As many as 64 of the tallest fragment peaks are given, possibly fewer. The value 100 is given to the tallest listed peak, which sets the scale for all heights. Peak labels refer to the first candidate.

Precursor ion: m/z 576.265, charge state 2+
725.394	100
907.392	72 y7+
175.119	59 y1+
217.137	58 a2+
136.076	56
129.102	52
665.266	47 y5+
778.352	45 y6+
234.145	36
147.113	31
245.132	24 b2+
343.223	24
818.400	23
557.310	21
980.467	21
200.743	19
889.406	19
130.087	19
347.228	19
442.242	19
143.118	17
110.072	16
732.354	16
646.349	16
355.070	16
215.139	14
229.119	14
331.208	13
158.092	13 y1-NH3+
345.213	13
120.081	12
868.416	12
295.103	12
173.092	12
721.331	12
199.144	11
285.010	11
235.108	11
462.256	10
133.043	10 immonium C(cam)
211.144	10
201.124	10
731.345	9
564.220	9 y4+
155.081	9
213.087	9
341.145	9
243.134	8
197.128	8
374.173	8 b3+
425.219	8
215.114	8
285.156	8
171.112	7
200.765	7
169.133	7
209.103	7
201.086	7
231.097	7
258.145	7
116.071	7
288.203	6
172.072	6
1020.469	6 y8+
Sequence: MLEITC(cam)NDR [confident]
Formula: C45H78N14O17S2
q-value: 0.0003
Protein match: Ubiquitin-like protein 5 (724489, A0A7M7FYN2)
Residues: 1-9
Organism: Apis mellifera
Precursor neutral mass: 1150.515 Da
Order taken from the database: C6-D8

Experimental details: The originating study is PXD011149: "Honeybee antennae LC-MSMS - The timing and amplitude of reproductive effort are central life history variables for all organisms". The sample was prepared from Apis mellifera. The study asks why honey bees selected for royal jelly production raise far more queens, focusing on sensory differences in nurse bees. Antennal proteomes of nurse bees from unselected Italian bees and royal jelly bees (3 colonies each) were compared by label-free quantification. The sample was digested using trypsin. The mass spectrometer used for acquisition was Q Exactive.